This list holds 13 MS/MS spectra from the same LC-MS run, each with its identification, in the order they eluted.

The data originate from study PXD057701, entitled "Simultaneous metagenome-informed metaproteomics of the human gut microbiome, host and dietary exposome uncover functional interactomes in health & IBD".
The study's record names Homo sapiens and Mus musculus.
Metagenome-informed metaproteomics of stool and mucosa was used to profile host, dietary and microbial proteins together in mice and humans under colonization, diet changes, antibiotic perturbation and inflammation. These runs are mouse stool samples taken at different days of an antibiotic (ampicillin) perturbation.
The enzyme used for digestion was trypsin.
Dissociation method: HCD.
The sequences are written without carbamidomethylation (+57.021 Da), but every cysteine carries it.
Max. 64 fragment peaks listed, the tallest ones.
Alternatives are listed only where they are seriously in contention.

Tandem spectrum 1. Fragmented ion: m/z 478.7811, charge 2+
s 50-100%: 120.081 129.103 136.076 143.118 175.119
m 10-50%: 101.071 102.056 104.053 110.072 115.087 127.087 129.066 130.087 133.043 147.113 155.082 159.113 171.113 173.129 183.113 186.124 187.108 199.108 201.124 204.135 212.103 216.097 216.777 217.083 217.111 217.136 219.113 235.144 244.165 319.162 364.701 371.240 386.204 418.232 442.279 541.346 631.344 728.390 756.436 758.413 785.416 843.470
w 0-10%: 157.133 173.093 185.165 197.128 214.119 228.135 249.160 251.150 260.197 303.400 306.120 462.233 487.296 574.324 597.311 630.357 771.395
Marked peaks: 175.119 = y1 +R, 371.240 = y3 +PV, 442.279 = y4 +A, 541.346 = y5 +V, 756.436 = y7 +SQ, 843.470 = y8 +S, 201.124 = b2 +LS, 183.113 = b2-H2O, 173.129 = a2, 101.071 = imm(Q)
First choice: LSSQVAPVR
ID confidence: 90%
Alternatives: -

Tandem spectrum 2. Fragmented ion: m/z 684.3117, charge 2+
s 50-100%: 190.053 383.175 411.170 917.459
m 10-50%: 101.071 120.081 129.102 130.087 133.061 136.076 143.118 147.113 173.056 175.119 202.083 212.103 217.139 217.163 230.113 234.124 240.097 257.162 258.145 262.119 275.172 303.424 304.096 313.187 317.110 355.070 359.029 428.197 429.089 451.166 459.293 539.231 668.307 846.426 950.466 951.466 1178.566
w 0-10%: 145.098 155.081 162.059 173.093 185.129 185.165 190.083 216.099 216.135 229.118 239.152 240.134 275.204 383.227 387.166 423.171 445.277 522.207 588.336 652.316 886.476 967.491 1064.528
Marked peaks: 147.113 = y1 +K, 275.204 = y2 +K, 459.293 = y4 +PS, 588.336 = y5 +E, 846.426 = y7 +EE, 917.459 = y8 +A, 1064.528 = y9 +F, 1178.566 = y10 +N, 190.053 = b1 +(ac)-M(ox), 304.096 = b2 +N, 451.166 = b3 +F, 522.207 = b4 +A, 129.102 = y1-H2O, 130.087 = y1-NH3, 240.097 = b2-CH4SO, 387.166 = b3-CH4SO, 162.059 = a1, 423.171 = a3, 652.316 = parent-CH4SO^2, 313.187 = internal PSK, 120.081 = imm(F)
First choice: (ac)-M(ox)NFAEEEPSKK
ID confidence: 99%
Alternatives: -

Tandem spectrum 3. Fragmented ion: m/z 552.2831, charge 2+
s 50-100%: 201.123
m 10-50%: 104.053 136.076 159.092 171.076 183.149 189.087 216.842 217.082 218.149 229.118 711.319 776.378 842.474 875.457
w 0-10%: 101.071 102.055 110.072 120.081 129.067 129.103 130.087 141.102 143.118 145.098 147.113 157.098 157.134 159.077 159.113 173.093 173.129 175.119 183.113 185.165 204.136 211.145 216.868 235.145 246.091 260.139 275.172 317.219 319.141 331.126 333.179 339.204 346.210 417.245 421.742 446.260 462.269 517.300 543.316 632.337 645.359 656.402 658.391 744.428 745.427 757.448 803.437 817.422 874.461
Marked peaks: 147.113 = y1 +K, 218.149 = y2 +A, 333.179 = y3 +D, 446.260 = y4 +L, 517.300 = y5 +A, 776.378 = y8 +GSD, 875.457 = y9 +V, 229.118 = b2 +DL, 129.103 = y1-H2O, 130.087 = y1-NH3, 201.123 = a2, 157.098 = internal VG, 331.126 = internal GSDA
First choice: DLVGSDALDAK
ID confidence: 99%
Alternatives: -

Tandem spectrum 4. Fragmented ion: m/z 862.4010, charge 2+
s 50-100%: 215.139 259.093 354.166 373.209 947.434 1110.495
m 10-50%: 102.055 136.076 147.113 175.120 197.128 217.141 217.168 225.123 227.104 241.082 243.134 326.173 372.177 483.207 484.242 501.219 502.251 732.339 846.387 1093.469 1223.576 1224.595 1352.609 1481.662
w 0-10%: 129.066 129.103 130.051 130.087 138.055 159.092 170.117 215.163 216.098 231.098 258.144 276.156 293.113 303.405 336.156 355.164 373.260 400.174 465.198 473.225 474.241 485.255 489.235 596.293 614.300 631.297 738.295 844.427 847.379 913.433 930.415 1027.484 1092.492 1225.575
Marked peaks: 147.113 = y1 +K, 276.156 = y2 +E, 373.209 = y3 +P, 502.251 = y4 +E, 631.297 = y5 +E, 732.339 = y6 +T, 846.387 = y7 +N, 947.434 = y8 +T, 1110.495 = y9 +Y, 1223.576 = y10 +L, 1352.609 = y11 +E, 1481.662 = y12 +E, 243.134 = b2 +EI, 372.177 = b3 +E, 501.219 = b4 +E, 614.300 = b5 +L, 129.103 = y1-H2O, 130.087 = y1-NH3, 258.144 = y2-H2O, 484.242 = y4-H2O, 930.415 = y8-NH3, 1092.492 = y9-H2O, 1093.469 = y9-NH3, 225.123 = b2-H2O, 354.166 = b3-H2O, 483.207 = b4-H2O, 596.293 = b5-H2O, 102.055 = a1, 215.139 = a2, 473.225 = a4, 216.098 = internal TN, 227.104 = internal EP, 231.098 = internal TE, 241.082 = internal EE-H2O, 259.093 = internal EE, 136.076 = imm(Y)
First choice: EIEELYTNTEEPEK
ID confidence: 99%
Alternatives: -

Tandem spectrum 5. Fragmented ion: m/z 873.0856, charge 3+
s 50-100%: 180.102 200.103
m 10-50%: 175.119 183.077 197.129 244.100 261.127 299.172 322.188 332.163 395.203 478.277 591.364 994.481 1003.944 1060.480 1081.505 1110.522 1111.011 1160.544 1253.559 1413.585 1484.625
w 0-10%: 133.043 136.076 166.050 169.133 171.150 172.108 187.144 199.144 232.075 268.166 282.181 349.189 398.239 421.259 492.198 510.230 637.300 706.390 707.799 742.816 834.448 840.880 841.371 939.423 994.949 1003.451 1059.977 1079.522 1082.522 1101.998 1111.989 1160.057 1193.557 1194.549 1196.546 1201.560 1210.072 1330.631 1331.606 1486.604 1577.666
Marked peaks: 175.119 = y1 +R, 395.203 = y3 +GY, 637.300 = y5 +QN, 1079.522 = y9, 1193.557 = y10 +N, 1330.631 = y11 +H, 1003.451 = y17^2, 1059.977 = y18^2 +I, 1110.522 = y19^2 +T, 1160.057 = y20^2 +V, 200.103 = b2 +AQ, 299.172 = b3 +V, 398.239 = b4 +V, 994.949 = y17-NH3^2, 1101.998 = y19-NH3^2, 183.077 = b2-NH3, 172.108 = a2, 136.076 = imm(Y), 1003.944 = y17^2 M+1
First choice: AQVVTIENSVMDHNNNTIQNGYR
ID confidence: 99%
Alternatives: -

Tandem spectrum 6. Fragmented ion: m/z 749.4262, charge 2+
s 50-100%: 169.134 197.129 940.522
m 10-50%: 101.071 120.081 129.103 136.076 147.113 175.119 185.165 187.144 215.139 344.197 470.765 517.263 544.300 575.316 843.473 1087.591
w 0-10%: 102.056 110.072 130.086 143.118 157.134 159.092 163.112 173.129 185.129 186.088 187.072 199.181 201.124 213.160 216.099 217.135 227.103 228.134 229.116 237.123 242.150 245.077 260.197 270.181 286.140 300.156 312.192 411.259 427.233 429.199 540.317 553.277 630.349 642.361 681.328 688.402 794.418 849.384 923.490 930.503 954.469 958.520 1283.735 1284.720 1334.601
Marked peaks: 147.113 = y1 +K, 260.197 = y2 +I, 843.473 = y8, 940.522 = y9 +P, 470.765 = y9^2, 1087.591 = y10 +F, 544.300 = y10^2, 642.361 = y12^2 +PV, 215.139 = b2 +TL, 312.192 = b3 +P, 411.259 = b4 +V, 129.103 = y1-H2O, 130.086 = y1-NH3, 923.490 = y9-NH3, 197.129 = b2-H2O, 540.317 = b5-H2O, 187.144 = a2, 228.134 = internal QV, 242.150 = internal QI, 344.197 = internal PVF, 553.277 = internal PGGNQV, 101.071 = imm(Q), 120.081 = imm(F)
First choice: TLPVFPGGNQVQIK
ID confidence: 99%
Alternatives: -

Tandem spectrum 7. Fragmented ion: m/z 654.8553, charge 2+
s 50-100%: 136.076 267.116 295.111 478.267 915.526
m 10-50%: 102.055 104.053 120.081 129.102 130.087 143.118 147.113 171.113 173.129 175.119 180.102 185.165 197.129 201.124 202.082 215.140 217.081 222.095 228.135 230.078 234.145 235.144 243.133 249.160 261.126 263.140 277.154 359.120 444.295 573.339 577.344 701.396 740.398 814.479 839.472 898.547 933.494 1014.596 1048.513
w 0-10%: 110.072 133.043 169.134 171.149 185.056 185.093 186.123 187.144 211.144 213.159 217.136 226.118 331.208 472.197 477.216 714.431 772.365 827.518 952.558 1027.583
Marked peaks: 175.119 = y1 +R, 331.208 = y3 +GV, 444.295 = y4 +I, 573.339 = y5 +E, 701.396 = y6 +Q, 814.479 = y7 +I, 915.526 = y8 +T, 1014.596 = y9 +V, 295.111 = b2 +MY, 477.216 = b4-H2O, 267.116 = a2, 102.055 = imm(E), 104.053 = imm(M), 136.076 = imm(Y)
First choice: MYVTIQEIGVR
ID confidence: 99%
Alternatives: -

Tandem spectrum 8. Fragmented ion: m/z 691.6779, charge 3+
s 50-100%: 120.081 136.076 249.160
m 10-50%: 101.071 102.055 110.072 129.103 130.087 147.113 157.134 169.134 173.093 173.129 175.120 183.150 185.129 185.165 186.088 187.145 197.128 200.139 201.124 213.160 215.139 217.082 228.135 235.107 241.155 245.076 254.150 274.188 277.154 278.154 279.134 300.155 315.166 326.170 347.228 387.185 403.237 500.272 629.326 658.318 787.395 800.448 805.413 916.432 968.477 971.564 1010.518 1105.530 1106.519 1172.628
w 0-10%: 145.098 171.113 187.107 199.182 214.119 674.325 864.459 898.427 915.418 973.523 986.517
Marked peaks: 175.120 = y1 +R, 274.188 = y2 +V, 629.326 = y5 +PEE, 315.166 = y5^2, 787.395 = y7 +GT, 916.432 = y8 +E, 215.139 = b2 +IT, 500.272 = b5 +GLD, 1010.518 = b10, 898.427 = y8-H2O, 197.128 = b2-H2O, 254.150 = b3-H2O, 187.145 = a2, 300.155 = internal VEA, 326.170 = internal LDP, 387.185 = internal TGLD, 658.318 = internal PVEANF, 102.055 = imm(E), 120.081 = imm(F)
First choice: ITGLDPVEANFEGTPEEVR
ID confidence: 99%
Alternatives: -

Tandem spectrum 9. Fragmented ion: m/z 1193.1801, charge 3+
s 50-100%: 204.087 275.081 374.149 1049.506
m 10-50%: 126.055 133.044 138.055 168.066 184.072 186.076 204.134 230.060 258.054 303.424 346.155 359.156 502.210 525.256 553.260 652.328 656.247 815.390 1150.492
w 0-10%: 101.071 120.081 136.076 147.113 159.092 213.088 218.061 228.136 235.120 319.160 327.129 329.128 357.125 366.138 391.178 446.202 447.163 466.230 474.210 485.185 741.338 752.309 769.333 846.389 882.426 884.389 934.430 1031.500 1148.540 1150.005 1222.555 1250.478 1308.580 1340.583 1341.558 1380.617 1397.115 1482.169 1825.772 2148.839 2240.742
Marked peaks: 147.113 = y1 +K, 204.134 = y2 +G, 319.160 = y3 +D, 466.230 = y4 +F, 553.260 = y5 +S, 652.328 = y6 +V, 815.390 = y7 +Y, 1049.506 = y9 +PH, 525.256 = y9^2, 1308.580 = y12 +SGD, 1825.772 = y17, 1150.005 = y21^2, 275.081 = b2 +CN, 374.149 = b3 +V, 502.210 = b4 +Q, 934.430 = y8-H2O, 1031.500 = y9-H2O, 258.054 = b2-NH3, 357.125 = b3-NH3, 485.185 = b4-NH3, 656.247 = b6-NH3, 769.333 = b7-NH3, 882.426 = b8-NH3, 133.044 = a1, 346.155 = a3, 474.210 = a4, 213.088 = internal PD, 218.061 = internal GC, 228.136 = internal VQ, 235.120 = internal PH, 327.129 = internal PDN, 447.163 = internal ASCQ, 101.071 = imm(Q), 120.081 = imm(F), 136.076 = imm(Y)
First choice: CNVQNGLLGCYPDNFASCQASGDPHYVSFDGK
ID confidence: 90%
Alternatives: -

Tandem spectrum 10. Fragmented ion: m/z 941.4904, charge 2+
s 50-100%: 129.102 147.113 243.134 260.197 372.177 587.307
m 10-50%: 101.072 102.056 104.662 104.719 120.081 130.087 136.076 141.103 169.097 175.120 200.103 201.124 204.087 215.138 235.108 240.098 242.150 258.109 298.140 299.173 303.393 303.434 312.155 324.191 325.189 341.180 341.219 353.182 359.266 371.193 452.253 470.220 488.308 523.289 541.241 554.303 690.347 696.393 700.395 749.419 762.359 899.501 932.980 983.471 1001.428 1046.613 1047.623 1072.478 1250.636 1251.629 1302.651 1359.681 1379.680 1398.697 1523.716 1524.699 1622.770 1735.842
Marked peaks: 147.113 = y1 +K, 260.197 = y2 +L, 359.266 = y3 +V, 488.308 = y4 +E, 899.501 = y7 +PWQ, 1302.651 = y10 +CSR, 1359.681 = y11 +G, 324.191 = b3 +(pyro)-QVL, 452.253 = b4 +Q, 523.289 = b5 +A, 983.471 = b9, 1523.716 = b13, 762.359 = b13^2, 1622.770 = b14 +V, 1735.842 = b15 +L, 129.102 = y1-H2O, 130.087 = y1-NH3, 932.980 = parent-NH3^2, 341.219 = internal VLQ, 541.241 = internal PWQE, 101.072 = imm(Q), 102.056 = imm(E)
First choice: (pyro)-QVLQAGCSRPWQEVLK
ID confidence: 99%
Alternatives: -

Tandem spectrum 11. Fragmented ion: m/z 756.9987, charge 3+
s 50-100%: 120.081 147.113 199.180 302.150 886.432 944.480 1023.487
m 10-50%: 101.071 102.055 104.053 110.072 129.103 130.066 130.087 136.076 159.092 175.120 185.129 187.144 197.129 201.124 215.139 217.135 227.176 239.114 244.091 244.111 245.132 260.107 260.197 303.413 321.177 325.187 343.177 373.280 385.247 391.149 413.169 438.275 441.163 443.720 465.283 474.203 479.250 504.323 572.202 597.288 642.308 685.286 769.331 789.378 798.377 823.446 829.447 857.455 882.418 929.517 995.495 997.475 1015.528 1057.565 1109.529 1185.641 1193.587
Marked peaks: 147.113 = y1 +K, 321.177 = y3 +SS, 479.250 = y5 +SA, 642.308 = y6 +Y, 789.378 = y7 +F, 886.432 = y8 +P, 443.720 = y8^2, 244.111 = b2 +WG, 343.177 = b3 +V, 129.103 = y1-H2O, 130.087 = y1-NH3, 101.071 = imm(Q), 102.055 = imm(E), 120.081 = imm(F), 136.076 = imm(Y), 159.092 = imm(W)
First choice: WGVFDEYNEDQPFYSASSK
ID confidence: 90%
Alternatives: -

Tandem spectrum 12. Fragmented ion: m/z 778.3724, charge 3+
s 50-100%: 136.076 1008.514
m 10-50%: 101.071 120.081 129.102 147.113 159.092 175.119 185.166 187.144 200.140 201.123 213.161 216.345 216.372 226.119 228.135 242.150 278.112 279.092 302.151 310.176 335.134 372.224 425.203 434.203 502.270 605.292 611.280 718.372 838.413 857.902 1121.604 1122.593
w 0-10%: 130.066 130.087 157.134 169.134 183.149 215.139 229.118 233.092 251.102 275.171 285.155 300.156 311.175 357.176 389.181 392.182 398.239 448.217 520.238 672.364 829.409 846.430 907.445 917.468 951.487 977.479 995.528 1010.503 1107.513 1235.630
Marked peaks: 147.113 = y1 +K, 275.171 = y2 +Q, 372.224 = y3 +P, 1107.513 = y10, 857.902 = y15^2, 907.445 = y16^2 +V, 279.092 = b2 +YD, 392.182 = b3 +L, 520.238 = b4 +Q, 129.102 = y1-H2O, 130.087 = y1-NH3, 605.292 = b10-NH3^2, 251.102 = a2, 357.176 = internal DLQ, 101.071 = imm(Q), 120.081 = imm(F), 136.076 = imm(Y)
First choice: YDLQVPLEHMGMVDAFDPQK
ID confidence: 90%
Alternatives: -

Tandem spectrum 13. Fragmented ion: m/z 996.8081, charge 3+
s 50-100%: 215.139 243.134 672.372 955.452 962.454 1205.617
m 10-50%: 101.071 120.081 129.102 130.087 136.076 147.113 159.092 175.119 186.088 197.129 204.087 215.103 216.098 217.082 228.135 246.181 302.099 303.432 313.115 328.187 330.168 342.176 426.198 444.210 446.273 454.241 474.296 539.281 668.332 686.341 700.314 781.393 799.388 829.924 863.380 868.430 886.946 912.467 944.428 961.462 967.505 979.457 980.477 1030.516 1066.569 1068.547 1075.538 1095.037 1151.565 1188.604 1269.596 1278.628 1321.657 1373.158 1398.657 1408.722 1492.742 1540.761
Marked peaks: 147.113 = y1 +K, 246.181 = y2 +V, 474.296 = y4 +DL, 781.393 = y6 +CF, 868.430 = y7 +S, 955.452 = y8 +S, 1068.547 = y9 +I, 1398.657 = y12 +DNT, 863.380 = b8, 962.454 = b9 +V, 1075.538 = b10 +L, 1188.604 = b11 +L, 129.102 = y1-H2O, 130.087 = y1-NH3, 426.198 = y7-NH3^2, 1151.565 = y10-H2O, 944.428 = b9-H2O, 302.099 = internal DGE, 328.187 = internal DLV, 444.210 = internal DNTI, 120.081 = imm(F), 136.076 = imm(Y)
First choice: YPTDGSEIVLLTDGEDNTISSCFDLVK
ID confidence: 90%
Alternatives: -
Further peaks fit a co-eluting peptide: IESEGGLIETWNPNNKPFQCAGVALSR (3+, m/z 996.50): 175.119 = y1, 243.134 = b2, 330.168 = b3, 446.273 = y4, 686.341 = b7, 1205.617 = y11